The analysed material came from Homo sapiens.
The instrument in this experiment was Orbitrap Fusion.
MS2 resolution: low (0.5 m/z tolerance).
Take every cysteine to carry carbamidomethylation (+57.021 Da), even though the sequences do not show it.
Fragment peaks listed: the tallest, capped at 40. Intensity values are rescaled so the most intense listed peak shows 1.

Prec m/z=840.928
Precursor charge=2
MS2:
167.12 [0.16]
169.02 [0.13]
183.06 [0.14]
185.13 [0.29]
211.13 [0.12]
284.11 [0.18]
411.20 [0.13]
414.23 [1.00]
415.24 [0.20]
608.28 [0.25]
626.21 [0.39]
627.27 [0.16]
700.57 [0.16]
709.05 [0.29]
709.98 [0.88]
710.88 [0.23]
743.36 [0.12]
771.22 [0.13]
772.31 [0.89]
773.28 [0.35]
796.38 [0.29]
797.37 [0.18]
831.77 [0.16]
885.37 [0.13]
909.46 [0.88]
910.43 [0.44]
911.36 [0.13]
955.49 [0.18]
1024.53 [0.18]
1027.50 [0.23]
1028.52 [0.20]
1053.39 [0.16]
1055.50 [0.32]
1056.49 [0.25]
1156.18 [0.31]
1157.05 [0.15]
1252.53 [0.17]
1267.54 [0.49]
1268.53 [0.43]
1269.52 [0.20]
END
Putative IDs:
#1 FDR[Label:13C(6)15N(4)]EVDIGIPDATGR[Label:13C(6)15N(4)] (very high, 99%)
Mods: a heavy SILAC label on R3 and a heavy SILAC label on R15; Chemical formula: C59[13C]12H113N13[15N]8O25; Calculated mass: 1679.8382 Da; Explained intensity: 76%; Cleavages seen: 8 of 14; Order taken from the database: F1-D2, E4-V5, G8-I9, P10-D11, A12-G14
Ions assigned: [(167.12, "y1-H2O"), (185.13, "y1"), (411.20, "b3-H2O"), (414.23, "y4"), (415.24, "y4 M+1"), (608.28, "y6-H2O"), (626.21, "y6"), (627.27, "y6 M+1"), (709.98, "y13++"), (772.31, "b6"), (773.28, "b6 M+1"), (796.38, "y8"), (797.37, "y8 M+1"), (831.77, "precursor-H2O++"), (885.37, "b7"), (909.46, "y9"), (910.43, "y9 M+1"), (1024.53, "y10"), (1027.50, "a9"), (1055.50, "b9"), (1056.49, "b9 M+1"), (1252.53, "y12"), (1267.54, "b11"), (1268.53, "b11 M+1")]